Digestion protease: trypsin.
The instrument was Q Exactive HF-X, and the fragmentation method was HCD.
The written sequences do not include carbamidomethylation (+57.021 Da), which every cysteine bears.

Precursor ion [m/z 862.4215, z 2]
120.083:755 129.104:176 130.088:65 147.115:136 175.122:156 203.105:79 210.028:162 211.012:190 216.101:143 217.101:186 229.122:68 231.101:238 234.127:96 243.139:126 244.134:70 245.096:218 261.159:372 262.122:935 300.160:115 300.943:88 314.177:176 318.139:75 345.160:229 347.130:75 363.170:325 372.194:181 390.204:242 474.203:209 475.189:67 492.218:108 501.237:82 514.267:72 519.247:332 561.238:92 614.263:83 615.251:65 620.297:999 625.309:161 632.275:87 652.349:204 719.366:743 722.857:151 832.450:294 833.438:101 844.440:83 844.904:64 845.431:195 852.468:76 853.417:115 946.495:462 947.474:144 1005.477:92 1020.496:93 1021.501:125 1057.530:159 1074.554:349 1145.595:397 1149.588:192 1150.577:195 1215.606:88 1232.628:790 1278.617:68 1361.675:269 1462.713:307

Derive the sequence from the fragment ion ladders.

Taking the precursor at m/z 862.4215 with its charge of 2+, we get a neutral mass of 1722.828 Da.

Starting from water plus a proton (19.018), the y series reads from the C-terminus:
y1 147.115: +128.097 = K
y2 261.159: +114.044 = N
y3 390.204: +129.045 = E
y4 519.247: +129.043 = E
y5 620.297: +101.050 = T
y6 719.366: +99.069 = V
y7 832.450: +113.084 = L/I
y8 946.495: +114.045 = N
y9 1074.554: +128.059 = Q
y10 1145.595: +71.041 = A
y11 1232.628: +87.033 = S
y12 1361.675: +129.047 = E
y13 1462.713: +101.038 = T
Remaining mass between the last y ion and MH+: 261.12 = a gap that may be F + N (this step gives no order)

b series | from N-terminus | start H+ (1.007):
b2 262.122: +261.115 = a gap that may be F + N (this step gives no order)
b3 363.170: +101.048 = T
b4 492.218: +129.048 = E
b(n) 1005.477: +513.259 = a gap, not read here

These steps get as far as [gap 261.115]TESAQNLVTEENK, leaving the gaps open. I and L are not distinguished.

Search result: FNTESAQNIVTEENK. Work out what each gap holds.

FN accounts for the 261.115 gap (calc. 261.111).
The whole peptide comes to 1722.806 Da, against 1722.828 measured.

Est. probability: 0.99
Matched peaks:
- 147.12: y1
- 261.16: y2
- 390.20: y3
- 519.25: y4
- 620.30: y5
- 719.37: y6
- 832.45: y7
- 946.50: y8
- 1074.55: y9
- 1145.60: y10
- 1232.63: y11
- 1361.68: y12
- 1462.71: y13
- 262.12: b2
- 363.17: b3
- 492.22: b4
- 1005.48: b9
- 129.10: y1-H2O
- 130.09: y1-NH3
- 244.13: y2-NH3
- 372.19: y3-H2O
- 501.24: y4-H2O
- 1057.53: y9-NH3
- 1215.61: y11-NH3
- 722.86: y13-H2O++
- 245.10: b2-NH3
- 345.16: b3-H2O
- 474.20: b4-H2O
- 475.19: b4-NH3
- 561.24: b5-H2O
- 632.28: b6-H2O
- 234.13: a2
- 853.42: p-H2O++
- 203.11: internal-TE-CO
- 216.10: internal-NT
- 231.10: internal-TE
- 120.08: immonium F